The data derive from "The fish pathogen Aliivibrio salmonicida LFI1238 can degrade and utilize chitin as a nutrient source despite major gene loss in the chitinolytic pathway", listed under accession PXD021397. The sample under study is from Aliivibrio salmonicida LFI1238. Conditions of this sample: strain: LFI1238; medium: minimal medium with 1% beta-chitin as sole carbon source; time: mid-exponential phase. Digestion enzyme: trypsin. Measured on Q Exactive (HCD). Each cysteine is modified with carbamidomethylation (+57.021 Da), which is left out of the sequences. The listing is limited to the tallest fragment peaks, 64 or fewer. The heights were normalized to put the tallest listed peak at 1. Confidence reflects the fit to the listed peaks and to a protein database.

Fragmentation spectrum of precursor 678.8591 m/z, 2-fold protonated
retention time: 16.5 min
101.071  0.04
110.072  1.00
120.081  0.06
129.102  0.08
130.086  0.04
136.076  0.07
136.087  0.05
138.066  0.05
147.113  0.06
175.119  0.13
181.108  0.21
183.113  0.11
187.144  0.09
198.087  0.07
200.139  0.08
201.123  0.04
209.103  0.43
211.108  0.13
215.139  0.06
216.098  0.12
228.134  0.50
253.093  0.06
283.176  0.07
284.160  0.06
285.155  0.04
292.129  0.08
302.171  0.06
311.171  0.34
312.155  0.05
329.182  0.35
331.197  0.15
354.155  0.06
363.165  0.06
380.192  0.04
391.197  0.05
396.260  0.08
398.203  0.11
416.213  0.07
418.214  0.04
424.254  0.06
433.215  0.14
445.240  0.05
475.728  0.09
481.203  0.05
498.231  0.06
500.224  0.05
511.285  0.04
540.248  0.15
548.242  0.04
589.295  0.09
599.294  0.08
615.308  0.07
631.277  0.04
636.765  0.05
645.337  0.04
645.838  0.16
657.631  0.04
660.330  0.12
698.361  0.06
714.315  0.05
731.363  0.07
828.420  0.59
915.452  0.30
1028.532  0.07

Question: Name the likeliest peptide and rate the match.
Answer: LNTLSPAAGSNPSK
Certainty: almost certain, 99%

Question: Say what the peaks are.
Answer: y1-H2O 129.102; y1-NH3 130.086; y1 147.113; int. AGS-H2O 198.087; a2 200.139; b2-NH3 211.108; int. AGS 216.098; b2 228.134; int. TLS-H2O 284.160; int. TLS 302.171; b3-H2O 311.171; b3-NH3 312.155; b3 329.182; y3 331.197; int. NTLS 416.213; b4-H2O 424.254; y4 445.240; int. PAAGSN 498.231; b5-H2O 511.285; y6 589.295; y7 660.330; y8 731.363; y9 828.420; y10 915.452; y11 1028.532
Likely co-fragmented peptide: HAYQVVHDELM[+15.9949]M[+15.9949]DGNSR (3+), giving y1 175.119; b2 209.103; y4 433.215; b4 500.224; y5 548.242; b5 599.294; b6 698.361